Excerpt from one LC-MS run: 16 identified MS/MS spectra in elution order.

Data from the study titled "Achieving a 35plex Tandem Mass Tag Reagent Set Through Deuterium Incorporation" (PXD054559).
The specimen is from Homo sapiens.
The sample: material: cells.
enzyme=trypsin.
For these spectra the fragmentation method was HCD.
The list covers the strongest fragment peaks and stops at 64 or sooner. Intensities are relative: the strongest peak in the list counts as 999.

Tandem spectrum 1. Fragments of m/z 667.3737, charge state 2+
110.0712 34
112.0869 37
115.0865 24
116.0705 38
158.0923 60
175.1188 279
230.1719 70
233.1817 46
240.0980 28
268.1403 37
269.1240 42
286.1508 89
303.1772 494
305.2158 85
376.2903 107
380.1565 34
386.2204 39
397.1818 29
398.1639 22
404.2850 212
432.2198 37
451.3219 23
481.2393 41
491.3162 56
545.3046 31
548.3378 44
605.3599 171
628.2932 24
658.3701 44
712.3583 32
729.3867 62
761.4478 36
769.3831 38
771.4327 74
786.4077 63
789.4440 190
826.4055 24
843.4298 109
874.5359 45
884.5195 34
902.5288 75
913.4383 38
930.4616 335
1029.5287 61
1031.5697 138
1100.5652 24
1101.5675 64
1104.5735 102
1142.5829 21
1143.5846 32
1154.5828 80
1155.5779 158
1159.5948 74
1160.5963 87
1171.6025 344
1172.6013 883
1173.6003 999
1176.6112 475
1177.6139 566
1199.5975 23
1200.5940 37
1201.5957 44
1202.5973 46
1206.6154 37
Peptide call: [TMTpro]-VSGGPSLEQR (prob. 99%)
Molecular formula: C50[13C]7H97N15[15N]2O19; Precursor neutral mass: 1332.733 Da; Order taken from the database: P5-S6
Assignments: y1 175.1188, y2 303.1772, y3 432.2198, y4 545.3046, y6 729.3867, y7 786.4077, y8 843.4298, y9 930.4616, b1 404.2850, b2 491.3162, b3 548.3378, b4 605.3599, b6 789.4440, b7 902.5288, b8 1031.5697, y1-NH3 158.0923, y2-NH3 286.1508, y6-NH3 712.3583, y7-NH3 769.3831, y8-NH3 826.4055, y9-NH3 913.4383, b6-H2O 771.4327, b7-H2O 884.5195, a1 376.2903, a6 761.4478, a7 874.5359, prec-H2O++ 658.3701, R-NH3 immonium 112.0869, intact tag 305.2158

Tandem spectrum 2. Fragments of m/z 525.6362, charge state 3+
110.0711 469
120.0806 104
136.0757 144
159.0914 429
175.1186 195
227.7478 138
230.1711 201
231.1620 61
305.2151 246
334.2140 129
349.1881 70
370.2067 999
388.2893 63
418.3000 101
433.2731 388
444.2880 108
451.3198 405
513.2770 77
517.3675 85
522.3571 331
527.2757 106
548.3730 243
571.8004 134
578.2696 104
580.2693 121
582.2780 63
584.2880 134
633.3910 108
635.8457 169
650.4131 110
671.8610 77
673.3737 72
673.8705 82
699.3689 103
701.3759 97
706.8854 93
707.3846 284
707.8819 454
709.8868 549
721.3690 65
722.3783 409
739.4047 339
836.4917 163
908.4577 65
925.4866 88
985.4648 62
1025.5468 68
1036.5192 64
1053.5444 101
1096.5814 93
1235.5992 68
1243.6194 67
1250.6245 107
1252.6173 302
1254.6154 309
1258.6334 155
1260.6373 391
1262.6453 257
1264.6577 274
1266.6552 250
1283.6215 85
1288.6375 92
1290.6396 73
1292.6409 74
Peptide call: [TMTpro]-RYDWQAK[TMTpro] (prob. 98%)
Molecular formula: C60[13C]14H113N15[15N]4O18; Precursor neutral mass: 1573.887 Da; Order taken from the database: Y2-D3
Assignments: y1 451.3198, y2 522.3571, y3 650.4131, y4 836.4917, b1++ 231.1620, b3 739.4047, b3++ 370.2067, b4 925.4866, b5 1053.5444, b5++ 527.2757, y3-NH3 633.3910, y6-H2O 1096.5814, b3-NH3 722.3783, b4-NH3 908.4577, b5-NH3 1036.5192, a5 1025.5468, Y immonium 136.0757, W immonium 159.0914, intact tag 305.2151

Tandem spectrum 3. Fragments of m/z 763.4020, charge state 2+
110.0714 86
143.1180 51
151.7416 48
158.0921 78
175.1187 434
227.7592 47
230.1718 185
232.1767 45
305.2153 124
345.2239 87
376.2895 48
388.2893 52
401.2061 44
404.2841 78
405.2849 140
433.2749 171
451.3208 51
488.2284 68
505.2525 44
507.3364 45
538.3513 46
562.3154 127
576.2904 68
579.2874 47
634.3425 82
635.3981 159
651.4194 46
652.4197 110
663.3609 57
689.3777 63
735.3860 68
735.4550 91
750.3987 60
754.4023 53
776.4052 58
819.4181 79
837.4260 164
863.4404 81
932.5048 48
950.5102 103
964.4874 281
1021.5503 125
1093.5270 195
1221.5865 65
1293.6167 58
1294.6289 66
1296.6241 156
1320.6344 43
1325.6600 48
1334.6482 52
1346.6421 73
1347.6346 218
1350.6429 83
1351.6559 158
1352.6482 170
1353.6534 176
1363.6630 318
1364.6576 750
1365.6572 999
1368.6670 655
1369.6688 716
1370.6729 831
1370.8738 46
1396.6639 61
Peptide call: [TMTpro]-QETSSLAC[Carbamidomethyl]GLR (prob. 99%)
Molecular formula: C56[13C]7H109N17[15N]2O22S; Precursor neutral mass: 1524.789 Da; Order taken from the database: G9-L10
Assignments: y1 175.1187, y3 345.2239, y4 505.2525, y5 576.2904, y6 689.3777, y7 776.4052, y8 863.4404, y9 964.4874, y10 1093.5270, b1 433.2749, b2 562.3154, b3 663.3609, b4 750.3987, b5 837.4260, b6 950.5102, b7 1021.5503, y1-NH3 158.0921, y4-NH3 488.2284, b5-H2O 819.4181, b6-H2O 932.5048, b9-NH3 1221.5865, b10-NH3 1334.6482, prec-H2O++ 754.4023, intact tag 305.2153

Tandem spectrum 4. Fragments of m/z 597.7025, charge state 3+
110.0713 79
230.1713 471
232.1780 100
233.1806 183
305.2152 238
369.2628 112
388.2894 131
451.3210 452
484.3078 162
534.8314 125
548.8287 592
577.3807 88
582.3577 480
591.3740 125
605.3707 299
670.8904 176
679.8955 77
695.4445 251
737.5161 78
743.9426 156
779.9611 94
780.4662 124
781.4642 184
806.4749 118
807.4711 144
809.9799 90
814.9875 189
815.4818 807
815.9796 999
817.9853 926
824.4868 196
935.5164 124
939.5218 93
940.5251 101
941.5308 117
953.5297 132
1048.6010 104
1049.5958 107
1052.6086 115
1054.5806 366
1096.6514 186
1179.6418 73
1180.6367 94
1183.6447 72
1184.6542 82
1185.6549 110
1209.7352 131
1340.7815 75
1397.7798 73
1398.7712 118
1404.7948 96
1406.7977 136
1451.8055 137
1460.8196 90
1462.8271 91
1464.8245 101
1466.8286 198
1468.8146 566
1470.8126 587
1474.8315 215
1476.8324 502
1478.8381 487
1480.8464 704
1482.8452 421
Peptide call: [TMTpro]-K[TMTpro]TEEIMK[TMTpro] (prob. 99%)
Molecular formula: C61[13C]21H142N12[15N]6O22S; Precursor neutral mass: 1790.086 Da; Order taken from the database: none
Assignments: y1 451.3210, y2 582.3577, y3 695.4445, y4 824.4868, y5 953.5297, y6 1054.5806, b1 737.5161, b1++ 369.2628, b3++ 484.3078, b4 1096.6514, b4++ 548.8287, b5 1209.7352, b5++ 605.3707, b6 1340.7815, b6++ 670.8904, y4-H2O 806.4749, y5-H2O 935.5164, intact tag 305.2152

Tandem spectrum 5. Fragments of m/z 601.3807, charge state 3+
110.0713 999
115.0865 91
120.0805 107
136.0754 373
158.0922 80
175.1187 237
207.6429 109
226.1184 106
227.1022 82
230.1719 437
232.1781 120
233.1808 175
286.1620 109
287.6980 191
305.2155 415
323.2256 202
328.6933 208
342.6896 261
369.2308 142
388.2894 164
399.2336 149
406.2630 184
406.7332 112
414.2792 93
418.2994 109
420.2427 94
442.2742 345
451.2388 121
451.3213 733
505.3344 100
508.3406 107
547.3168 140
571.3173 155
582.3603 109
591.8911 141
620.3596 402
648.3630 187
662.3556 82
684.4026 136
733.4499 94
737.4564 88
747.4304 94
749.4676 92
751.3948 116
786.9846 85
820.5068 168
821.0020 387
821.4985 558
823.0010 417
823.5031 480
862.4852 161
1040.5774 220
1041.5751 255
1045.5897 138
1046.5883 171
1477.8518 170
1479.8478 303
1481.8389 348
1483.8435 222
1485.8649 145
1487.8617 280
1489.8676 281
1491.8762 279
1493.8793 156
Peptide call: [TMTpro]-TVDIEGK[TMTpro]K[TMTpro] (prob. 90%)
Molecular formula: C62[13C]21H143N13[15N]6O23; Precursor neutral mass: 1801.120 Da; Order taken from the database: G6-K7
Assignments: y1 451.3213, y5++ 591.8911, b1 406.2630, b2 505.3344, b3 620.3596, b4 733.4499, b5 862.4852, intact tag 305.2155

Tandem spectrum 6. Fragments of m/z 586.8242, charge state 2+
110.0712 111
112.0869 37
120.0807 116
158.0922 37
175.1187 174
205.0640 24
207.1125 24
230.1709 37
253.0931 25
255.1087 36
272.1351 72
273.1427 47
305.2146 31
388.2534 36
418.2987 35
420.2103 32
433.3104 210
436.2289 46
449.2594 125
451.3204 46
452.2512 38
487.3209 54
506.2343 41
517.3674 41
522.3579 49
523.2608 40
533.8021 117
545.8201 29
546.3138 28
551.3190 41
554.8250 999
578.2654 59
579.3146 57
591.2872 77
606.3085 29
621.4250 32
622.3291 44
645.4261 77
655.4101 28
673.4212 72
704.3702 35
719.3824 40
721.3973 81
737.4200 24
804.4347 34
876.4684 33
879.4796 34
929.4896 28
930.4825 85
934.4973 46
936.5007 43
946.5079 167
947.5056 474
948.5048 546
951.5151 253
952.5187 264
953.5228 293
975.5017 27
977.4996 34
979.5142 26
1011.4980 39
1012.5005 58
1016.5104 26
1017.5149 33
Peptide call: [TMTpro]-M[Oxidation]VVSFNR (prob. 90%)
Molecular formula: C45[13C]7H86N12[15N]2O14S; Precursor neutral mass: 1171.634 Da; Order taken from the database: F5-N6
Assignments: y1 175.1187, y3 436.2289, y4 523.2608, y5 622.3291, y6 721.3973, b1 452.2512, b2 551.3190, b4 737.4200, y1-NH3 158.0922, y2-NH3 272.1351, y4-NH3 506.2343, y6-NH3 704.3702, b2-CH4SO 487.3209, b4-CH4SO 673.4212, prec-CH4SO++ 554.8250, R-NH3 immonium 112.0869, F immonium 120.0807, intact tag 305.2146

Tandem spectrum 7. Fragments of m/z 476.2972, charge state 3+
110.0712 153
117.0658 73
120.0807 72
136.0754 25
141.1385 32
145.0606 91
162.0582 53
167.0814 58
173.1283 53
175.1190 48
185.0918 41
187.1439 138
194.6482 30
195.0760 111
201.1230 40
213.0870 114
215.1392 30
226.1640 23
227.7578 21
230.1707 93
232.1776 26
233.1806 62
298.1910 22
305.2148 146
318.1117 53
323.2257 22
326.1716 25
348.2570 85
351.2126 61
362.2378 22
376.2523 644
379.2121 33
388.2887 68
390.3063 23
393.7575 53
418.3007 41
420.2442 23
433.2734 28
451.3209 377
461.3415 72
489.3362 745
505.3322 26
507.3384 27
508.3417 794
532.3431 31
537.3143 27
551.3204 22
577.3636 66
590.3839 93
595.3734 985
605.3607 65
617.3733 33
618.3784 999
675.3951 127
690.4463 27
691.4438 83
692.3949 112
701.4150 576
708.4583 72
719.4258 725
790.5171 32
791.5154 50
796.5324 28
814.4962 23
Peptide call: [TMTpro]-AIETLSGK[TMTpro] (prob. 99%)
Molecular formula: C51[13C]14H113N11[15N]4O19; Precursor neutral mass: 1425.870 Da; Order taken from the database: none
Assignments: y1 451.3209, y1++ 226.1640, y2 508.3417, y3 595.3734, y3++ 298.1910, y4 708.4583, b1 376.2523, b2 489.3362, b3 618.3784, b4 719.4258, y3-H2O 577.3636, y4-H2O 690.4463, b4-H2O 701.4150, b5-H2O 814.4962, a1 348.2570, a2 461.3415, a3 590.3839, internal SG-CO 117.0658, internal SG 145.0606, internal LS-CO 173.1283, internal TL-CO 187.1439, internal LS 201.1230, internal TL 215.1392, intact tag 305.2148

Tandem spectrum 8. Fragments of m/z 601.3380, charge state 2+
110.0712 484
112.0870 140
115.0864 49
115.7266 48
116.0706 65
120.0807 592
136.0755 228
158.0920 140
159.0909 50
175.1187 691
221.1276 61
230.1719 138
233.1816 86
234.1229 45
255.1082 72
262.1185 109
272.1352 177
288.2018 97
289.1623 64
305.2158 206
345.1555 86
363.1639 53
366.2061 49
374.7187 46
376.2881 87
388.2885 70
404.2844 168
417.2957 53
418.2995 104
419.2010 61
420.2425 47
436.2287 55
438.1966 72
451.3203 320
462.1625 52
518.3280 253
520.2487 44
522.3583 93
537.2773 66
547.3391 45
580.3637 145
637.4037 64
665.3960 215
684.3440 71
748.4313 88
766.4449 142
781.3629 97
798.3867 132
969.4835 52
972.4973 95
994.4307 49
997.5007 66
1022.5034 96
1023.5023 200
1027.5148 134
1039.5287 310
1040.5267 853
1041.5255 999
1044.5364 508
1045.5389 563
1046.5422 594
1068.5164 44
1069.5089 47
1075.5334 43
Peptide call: [TMTpro]-VNFTFNR (prob. 99%)
Molecular formula: C49[13C]7H85N13[15N]2O14; Precursor neutral mass: 1200.661 Da; Order taken from the database: none
Assignments: y1 175.1187, y2 289.1623, y3 436.2287, y4 537.2773, y5 684.3440, y6 798.3867, b1 404.2844, b2 518.3280, b3 665.3960, b4 766.4449, y1-NH3 158.0920, y2-NH3 272.1352, y3-NH3 419.2010, y4-NH3 520.2487, y6-NH3 781.3629, b4-H2O 748.4313, a1 376.2881, a3 637.4037, internal NFT-H2O 345.1555, internal NFT 363.1639, R-NH3 immonium 112.0870, F immonium 120.0807, intact tag 305.2158

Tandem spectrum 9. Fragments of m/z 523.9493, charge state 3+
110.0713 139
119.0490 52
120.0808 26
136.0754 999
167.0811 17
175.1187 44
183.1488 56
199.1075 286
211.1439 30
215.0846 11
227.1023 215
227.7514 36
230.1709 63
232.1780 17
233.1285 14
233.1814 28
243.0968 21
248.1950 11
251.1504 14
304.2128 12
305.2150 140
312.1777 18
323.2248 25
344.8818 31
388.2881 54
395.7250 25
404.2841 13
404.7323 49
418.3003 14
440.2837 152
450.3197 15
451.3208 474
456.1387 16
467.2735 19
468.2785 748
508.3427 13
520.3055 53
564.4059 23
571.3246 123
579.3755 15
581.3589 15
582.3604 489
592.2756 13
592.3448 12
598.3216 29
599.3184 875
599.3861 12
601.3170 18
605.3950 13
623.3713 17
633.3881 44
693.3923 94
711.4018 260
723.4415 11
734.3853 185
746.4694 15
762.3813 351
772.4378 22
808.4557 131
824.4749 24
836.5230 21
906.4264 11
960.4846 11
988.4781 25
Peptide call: [TMTpro]-YMYPEMK[TMTpro] (prob. 99%)
Molecular formula: C60[13C]14H114N10[15N]4O18S2; Precursor neutral mass: 1568.826 Da; Order taken from the database: none
Assignments: y1 451.3208, y2 582.3604, y3 711.4018, y4 808.4557, y4++ 404.7323, b1 468.2785, b2 599.3184, b3 762.3813, b5 988.4781, y3-H2O 693.3923, y4-H2O++ 395.7250, a1 440.2837, a2 571.3246, a3 734.3853, a5 960.4846, internal PE-CO 199.1075, internal PE 227.1023, Y immonium 136.0754, intact tag 305.2150

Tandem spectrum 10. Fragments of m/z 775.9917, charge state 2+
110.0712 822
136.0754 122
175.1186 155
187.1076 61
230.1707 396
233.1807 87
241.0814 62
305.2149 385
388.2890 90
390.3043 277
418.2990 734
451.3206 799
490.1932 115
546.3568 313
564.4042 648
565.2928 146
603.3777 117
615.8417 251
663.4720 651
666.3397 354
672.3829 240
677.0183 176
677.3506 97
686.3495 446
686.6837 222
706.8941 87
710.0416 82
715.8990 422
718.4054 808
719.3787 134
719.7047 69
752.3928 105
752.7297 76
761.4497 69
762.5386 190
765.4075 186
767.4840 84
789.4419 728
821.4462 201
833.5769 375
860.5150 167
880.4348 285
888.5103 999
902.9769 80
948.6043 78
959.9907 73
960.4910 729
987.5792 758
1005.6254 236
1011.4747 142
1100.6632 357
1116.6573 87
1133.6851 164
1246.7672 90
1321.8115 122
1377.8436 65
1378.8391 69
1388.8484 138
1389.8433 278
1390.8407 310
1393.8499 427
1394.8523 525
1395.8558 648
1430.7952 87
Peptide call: [TMTpro]-LQGDAVVLK[TMTpro] (prob. 99%)
Molecular formula: C58[13C]14H125N13[15N]4O19; Precursor neutral mass: 1549.969 Da; Order taken from the database: none
Assignments: y1 451.3206, y2 564.4042, y3 663.4720, y4 762.5386, y5 833.5769, y6 948.6043, y7 1005.6254, y8 1133.6851, b1 418.2990, b2 546.3568, b3 603.3777, b4 718.4054, b5 789.4419, b6 888.5103, b7 987.5792, b8 1100.6632, y8-NH3 1116.6573, a1 390.3043, a5 761.4497, a6 860.5150, prec-NH3++ 767.4840, intact tag 305.2149

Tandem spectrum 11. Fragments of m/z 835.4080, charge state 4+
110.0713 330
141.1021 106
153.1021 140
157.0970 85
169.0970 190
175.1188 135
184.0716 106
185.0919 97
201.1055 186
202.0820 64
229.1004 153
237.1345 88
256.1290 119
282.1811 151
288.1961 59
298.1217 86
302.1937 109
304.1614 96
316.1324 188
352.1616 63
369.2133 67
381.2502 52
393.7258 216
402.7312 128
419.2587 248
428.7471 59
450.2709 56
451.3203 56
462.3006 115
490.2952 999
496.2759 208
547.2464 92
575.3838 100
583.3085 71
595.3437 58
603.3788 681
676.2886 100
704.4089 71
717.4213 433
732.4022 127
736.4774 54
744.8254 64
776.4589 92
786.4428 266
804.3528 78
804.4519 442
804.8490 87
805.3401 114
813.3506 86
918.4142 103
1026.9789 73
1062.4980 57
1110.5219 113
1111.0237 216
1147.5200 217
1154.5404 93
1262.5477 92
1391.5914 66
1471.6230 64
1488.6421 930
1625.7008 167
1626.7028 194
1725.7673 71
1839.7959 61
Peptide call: [TMTpro]-NAINSPMSPALVDVHPEDTQLEENEER (prob. 99%)
Molecular formula: C134[13C]7H225N37[15N]2O52S; Precursor neutral mass: 3337.603 Da; Order taken from the database: P6-S8, P9-V12, D13-V14, T19-Q20, L21-E22, N24-E25
Assignments: y1 175.1188, y2 304.1614, y4 547.2464, y5 676.2886, y7 918.4142, y9 1147.5200, y10 1262.5477, y11 1391.5914, y12 1488.6421, y12++ 744.8254, y13 1625.7008, y13++ 813.3506, y15 1839.7959, y19++ 1110.5219, b1 419.2587, b2 490.2952, b3 603.3788, b4 717.4213, b5 804.4519, y12-NH3 1471.6230, y13-H2O++ 804.3528, y13-NH3++ 804.8490, b5-H2O 786.4428, a2 462.3006, a3 575.3838, a5 776.4589, internal PA-CO 141.1021, internal SP-CO 157.0970, internal PA 169.0970, internal NS-H2O 184.0716, internal SP 185.0919, internal PM-CO 201.1055, internal NS 202.0820, internal PM 229.1004, internal VH 237.1345, internal SPA 256.1290, internal PAL 282.1811, internal SPM-H2O 298.1217, internal SPM 316.1324, internal DVH 352.1616, internal SPAL 369.2133, internal PALV 381.2502, internal PALVD 496.2759, internal PALVDV 595.3437, H immonium 110.0713, y19++ isotope 1111.0237, y13 isotope 1626.7028

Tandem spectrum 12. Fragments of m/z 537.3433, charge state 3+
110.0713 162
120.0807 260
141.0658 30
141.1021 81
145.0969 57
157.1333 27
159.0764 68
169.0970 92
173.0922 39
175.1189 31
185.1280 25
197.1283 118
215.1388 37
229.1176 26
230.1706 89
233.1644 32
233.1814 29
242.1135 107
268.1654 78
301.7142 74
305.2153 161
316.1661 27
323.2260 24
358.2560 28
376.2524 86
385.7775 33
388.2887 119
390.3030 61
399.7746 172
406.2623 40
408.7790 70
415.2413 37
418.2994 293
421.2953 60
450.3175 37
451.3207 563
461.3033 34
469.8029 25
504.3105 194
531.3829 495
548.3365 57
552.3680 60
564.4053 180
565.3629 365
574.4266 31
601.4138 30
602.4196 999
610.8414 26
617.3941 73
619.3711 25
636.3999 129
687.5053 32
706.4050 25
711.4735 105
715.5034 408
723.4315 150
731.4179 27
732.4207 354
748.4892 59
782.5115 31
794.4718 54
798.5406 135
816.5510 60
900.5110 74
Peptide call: [TMTpro]-LIALTASANK[TMTpro] (prob. 99%)
Molecular formula: C60[13C]14H130N14[15N]4O20; Precursor neutral mass: 1609.008 Da; Order taken from the database: none
Assignments: y1 451.3207, y2 565.3629, y3 636.3999, y4 723.4315, y5 794.4718, b1 418.2994, b2 531.3829, b3 602.4196, b4 715.5034, b5 816.5510, y2-NH3 548.3365, y3-NH3 619.3711, y4-NH3 706.4050, b5-H2O 798.5406, a1 390.3030, a3 574.4266, a4 687.5053, internal AS-H2O 141.0658, internal TA-CO 145.0969, internal IA-CO 157.1333, internal AS 159.0764, internal TA 173.0922, internal IA 185.1280, internal LT-H2O 197.1283, internal LT 215.1388, intact tag 305.2153

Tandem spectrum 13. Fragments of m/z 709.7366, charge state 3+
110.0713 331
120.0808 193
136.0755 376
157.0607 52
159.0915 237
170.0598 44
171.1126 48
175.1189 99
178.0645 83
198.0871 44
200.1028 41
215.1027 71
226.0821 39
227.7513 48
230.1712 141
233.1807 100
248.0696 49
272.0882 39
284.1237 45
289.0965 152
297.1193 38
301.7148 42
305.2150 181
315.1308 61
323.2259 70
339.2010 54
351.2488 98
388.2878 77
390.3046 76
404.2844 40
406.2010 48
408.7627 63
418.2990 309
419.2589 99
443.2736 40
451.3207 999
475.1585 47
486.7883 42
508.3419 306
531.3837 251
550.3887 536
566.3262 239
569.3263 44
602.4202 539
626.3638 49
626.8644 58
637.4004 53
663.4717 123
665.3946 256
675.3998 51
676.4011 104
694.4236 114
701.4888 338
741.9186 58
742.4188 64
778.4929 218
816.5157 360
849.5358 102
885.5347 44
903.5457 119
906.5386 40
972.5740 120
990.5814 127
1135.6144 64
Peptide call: [TMTpro]-ILAVDSSC[Carbamidomethyl]QADLVK[TMTpro] (prob. 99%)
Molecular formula: C80[13C]14H161N19[15N]4O29S; Precursor neutral mass: 2126.188 Da; Order taken from the database: C8-Q9
Assignments: y1 451.3207, y2 550.3887, y3 663.4717, y4 778.4929, y5 849.5358, b1 418.2990, b2 531.3837, b3 602.4202, b4 701.4888, b5 816.5157, b6 903.5457, b7 990.5814, b6-H2O 885.5347, b7-H2O 972.5740, a1 390.3046, internal AV 171.1126, internal QA 200.1028, internal VD 215.1027, internal SC[Carbamidomethyl] 248.0696, internal C[Carbamidomethyl]Q 289.0965, internal QAD 315.1308, internal C[Carbamidomethyl]QAD 475.1585, intact tag 305.2150

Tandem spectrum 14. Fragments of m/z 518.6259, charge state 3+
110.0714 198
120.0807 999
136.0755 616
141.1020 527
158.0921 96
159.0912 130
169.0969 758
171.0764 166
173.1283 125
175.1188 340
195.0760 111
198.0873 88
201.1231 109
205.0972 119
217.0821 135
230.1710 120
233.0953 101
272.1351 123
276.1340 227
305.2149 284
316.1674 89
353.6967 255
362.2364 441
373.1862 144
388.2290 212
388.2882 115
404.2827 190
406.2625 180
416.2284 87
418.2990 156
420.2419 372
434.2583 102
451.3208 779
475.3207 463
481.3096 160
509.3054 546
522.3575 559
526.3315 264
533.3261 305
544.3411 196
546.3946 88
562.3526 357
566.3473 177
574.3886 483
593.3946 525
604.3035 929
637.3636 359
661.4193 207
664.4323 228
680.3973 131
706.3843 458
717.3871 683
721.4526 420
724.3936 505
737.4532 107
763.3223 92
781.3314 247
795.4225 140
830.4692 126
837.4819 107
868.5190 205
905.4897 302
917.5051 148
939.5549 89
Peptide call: [TMTpro]-GFQSLLSEVNR (prob. 99%)
Molecular formula: C62[13C]7H113N17[15N]2O21; Precursor neutral mass: 1552.856 Da; Order taken from the database: S7-E8, V9-N10
Assignments: y1 175.1188, y3 388.2290, y5 604.3035, y6 717.3871, y7 830.4692, y8 917.5051, b1 362.2364, b2 509.3054, b3 637.3636, b4 724.3936, b5 837.4819, y1-NH3 158.0921, y2-NH3 272.1351, b4-H2O 706.3843, a2 481.3096, F immonium 120.0807, intact tag 305.2149

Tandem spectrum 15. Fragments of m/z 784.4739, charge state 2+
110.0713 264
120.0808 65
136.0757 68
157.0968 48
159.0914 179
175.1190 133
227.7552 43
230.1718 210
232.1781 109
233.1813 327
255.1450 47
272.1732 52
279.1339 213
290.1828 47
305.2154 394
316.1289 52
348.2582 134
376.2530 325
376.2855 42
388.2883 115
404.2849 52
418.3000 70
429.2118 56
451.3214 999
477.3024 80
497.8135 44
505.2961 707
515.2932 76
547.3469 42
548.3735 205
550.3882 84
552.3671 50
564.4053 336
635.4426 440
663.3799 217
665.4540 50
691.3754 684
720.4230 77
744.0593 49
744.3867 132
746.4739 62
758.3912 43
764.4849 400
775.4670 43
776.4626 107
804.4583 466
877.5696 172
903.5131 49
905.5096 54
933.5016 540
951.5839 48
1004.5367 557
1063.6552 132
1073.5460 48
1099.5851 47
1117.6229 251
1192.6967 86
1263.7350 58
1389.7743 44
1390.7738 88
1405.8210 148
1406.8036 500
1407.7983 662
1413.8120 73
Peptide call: [TMTpro]-AEWIEAIK[TMTpro] (prob. 99%)
Molecular formula: C61[13C]14H120N12[15N]4O19; Precursor neutral mass: 1566.933 Da; Order taken from the database: none
Assignments: y1 451.3214, y2 564.4053, y3 635.4426, y4 764.4849, y5 877.5696, y6 1063.6552, y7 1192.6967, b1 376.2530, b2 505.2961, b3 691.3754, b4 804.4583, b5 933.5016, b6 1004.5367, b7 1117.6229, y4-H2O 746.4739, a1 348.2582, a2 477.3024, a3 663.3799, a4 776.4626, a5 905.5096, prec-H2O++ 775.4670, internal EW 316.1289, internal EWI 429.2118, W immonium 159.0914, intact tag 305.2154

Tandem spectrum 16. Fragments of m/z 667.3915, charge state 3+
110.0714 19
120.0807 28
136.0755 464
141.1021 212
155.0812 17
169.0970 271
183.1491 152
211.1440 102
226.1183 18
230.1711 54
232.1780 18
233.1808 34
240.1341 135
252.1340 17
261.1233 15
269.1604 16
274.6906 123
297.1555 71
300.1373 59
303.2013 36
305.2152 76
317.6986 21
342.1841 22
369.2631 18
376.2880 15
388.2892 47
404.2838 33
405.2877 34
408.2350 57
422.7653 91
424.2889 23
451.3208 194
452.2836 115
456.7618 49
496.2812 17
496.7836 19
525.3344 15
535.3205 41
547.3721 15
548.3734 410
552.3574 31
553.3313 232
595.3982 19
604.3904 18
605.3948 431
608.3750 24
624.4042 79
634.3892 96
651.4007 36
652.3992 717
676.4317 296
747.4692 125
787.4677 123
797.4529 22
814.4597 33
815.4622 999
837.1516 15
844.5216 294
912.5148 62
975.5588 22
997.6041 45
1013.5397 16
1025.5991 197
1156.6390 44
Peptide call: [TMTpro]-FTVYPIMPAAGPK[TMTpro] (prob. 99%)
Molecular formula: C83[13C]14H152N16[15N]4O22S; Precursor neutral mass: 1999.153 Da; Order taken from the database: none
Assignments: y1 451.3208, y2 548.3734, y2++ 274.6906, y3 605.3948, y3++ 303.2013, y4 676.4317, y5 747.4692, y6 844.5216, y6++ 422.7653, y7 975.5588, b1 452.2836, b2 553.3313, b3 652.3992, b4 815.4622, b5 912.5148, b6 1025.5991, b7 1156.6390, b2-H2O 535.3205, b3-H2O 634.3892, b4-H2O 797.4529, a1 424.2889, a2 525.3344, a3 624.4042, a4 787.4677, a6 997.6041, internal PA-CO 141.1021, internal GP 155.0812, internal PA 169.0970, internal PI-CO 183.1491, internal PI 211.1440, internal AGP 226.1183, internal PAA 240.1341, internal YP 261.1233, internal PAAG 297.1555, internal MPA 300.1373, internal PIM 342.1841, F immonium 120.0807, Y immonium 136.0755, intact tag 305.2152